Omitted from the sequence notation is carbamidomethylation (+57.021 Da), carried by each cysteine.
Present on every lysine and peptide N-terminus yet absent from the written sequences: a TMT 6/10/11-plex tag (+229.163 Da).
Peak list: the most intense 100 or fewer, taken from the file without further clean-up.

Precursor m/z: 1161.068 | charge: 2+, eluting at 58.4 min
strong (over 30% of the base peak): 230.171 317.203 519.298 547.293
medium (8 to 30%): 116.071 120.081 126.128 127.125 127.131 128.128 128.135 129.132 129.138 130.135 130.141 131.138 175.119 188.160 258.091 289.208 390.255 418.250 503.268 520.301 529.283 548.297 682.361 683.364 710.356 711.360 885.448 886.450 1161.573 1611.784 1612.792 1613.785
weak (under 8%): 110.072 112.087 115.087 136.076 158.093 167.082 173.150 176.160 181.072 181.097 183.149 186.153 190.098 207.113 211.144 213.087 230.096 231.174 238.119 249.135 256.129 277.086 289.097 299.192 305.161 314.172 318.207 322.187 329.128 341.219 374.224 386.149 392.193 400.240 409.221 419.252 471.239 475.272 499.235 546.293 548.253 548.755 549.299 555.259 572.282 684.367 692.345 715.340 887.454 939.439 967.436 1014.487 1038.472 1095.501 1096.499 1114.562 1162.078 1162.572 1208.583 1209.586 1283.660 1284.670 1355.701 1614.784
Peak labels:
547.293	b3
230.171	intact tag
519.298	a3
317.203	b1
710.356	b4
129.132	reporter
418.250	b2
128.128	reporter
682.361	a4
128.135	reporter
548.297	b3+i
126.128	reporter
127.125	reporter
129.138	reporter
130.141	reporter
127.131	reporter
885.448	y7
130.135	reporter
175.119	y1
1612.792	y14+i
711.360	b4+i
289.208	a1
131.138	reporter
886.450	y7+i
390.255	a2
529.283	b3-H2O
683.364	a4+i
1613.785	y14+2i
120.081	immonium F
1611.784	y14
520.301	a3+i
258.091	int PC
400.240	b2-H2O
136.076	immonium Y
158.093	y1-NH3
1095.501	b8
318.207	b1+i
1283.660	y11
230.096	int PC-CO
386.149	int PCAG
231.174	intact tag+i
499.235	int PCAGL
419.252	b2+i
1014.487	y8
1284.670	y11+i
409.221	y3
549.299	b3+2i
1096.499	b8+i
572.282	y4
305.161	y2-NH3
1208.583	b9
887.454	y7+2i
289.097	int CAG
329.128	int PCA
314.172	int GLE[Methyl]
341.219	int AGLV
1209.586	b9+i
939.439	a6
555.259	y4-NH3
715.340	y5
1038.472	b7
692.345	b4-H2O
322.187	y2
112.087	immonium R-NH3
392.193	y3-NH3
967.436	b6
684.367	a4+2i
1614.784	y14+3i
Hits:
1) STEYPCAGLVEGLE[Methyl]YSFR (90%)
Mods: methylation on E14
Formula: C101[13C]4H158N23[15N]O33S
Intensity explained: 85%
Cleavages seen: 15 of 17
Source protein: Titin (Ttn, A2ASS6)
Measured neutral mass: 2320.121 Da
Order taken from the database: P5-C6, G12-L13

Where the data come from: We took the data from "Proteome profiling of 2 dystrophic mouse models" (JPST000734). Taxon: Mus musculus. Sample conditions: strain: C57BL/6 background; material: tibialis anterior muscle; health: mixed: healthy and Duchenne muscular dystrophy models; multiplexed genotypes: wild type, mdx, mdx52 (3 mice each); fraction: IEF fraction 49. Cleaved with trypsin. Which instrument and fragmentation? Q Exactive and HCD.